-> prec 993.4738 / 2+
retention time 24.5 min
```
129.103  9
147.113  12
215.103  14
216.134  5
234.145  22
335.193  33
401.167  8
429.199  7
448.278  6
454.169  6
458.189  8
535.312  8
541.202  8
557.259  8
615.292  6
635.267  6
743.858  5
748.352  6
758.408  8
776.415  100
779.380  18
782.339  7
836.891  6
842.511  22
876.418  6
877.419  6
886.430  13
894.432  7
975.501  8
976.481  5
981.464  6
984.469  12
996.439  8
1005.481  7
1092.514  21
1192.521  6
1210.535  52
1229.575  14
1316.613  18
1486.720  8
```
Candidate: VDVDAGLSHSNDPGSSITSK
Estimated confidence: near certain
Modifications: none
Formula: C81H132N24O34
Calculated monoisotopic mass: 1984.9338 Da
Precursor error: -0.4 ppm
Backbone bonds with an ion: 15 of 19
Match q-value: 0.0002
Annotated peaks:
129.10 y1-H2O
147.11 y1
215.10 b2
216.13 y2-H2O
234.15 y2
335.19 y3
401.17 internal DVDA
429.20 b4
448.28 y4
454.17 internal HSND
535.31 y5
557.26 b6
615.29 y12(2+)
743.86 y15(2+)
758.41 y8-H2O
776.42 y8
779.38 y16(2+)
836.89 y17(2+)
876.42 b9-H2O
877.42 y18-H2O(2+)
886.43 y18(2+)
894.43 b9
981.46 b10
984.47 p-H2O(2+)
1005.48 y10
1092.51 y11
1192.52 b12-H2O
1210.54 b12
1229.58 y12
1316.61 y13
1486.72 y15

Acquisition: The digestion used trypsin. What were the spectra measured on? Q Exactive.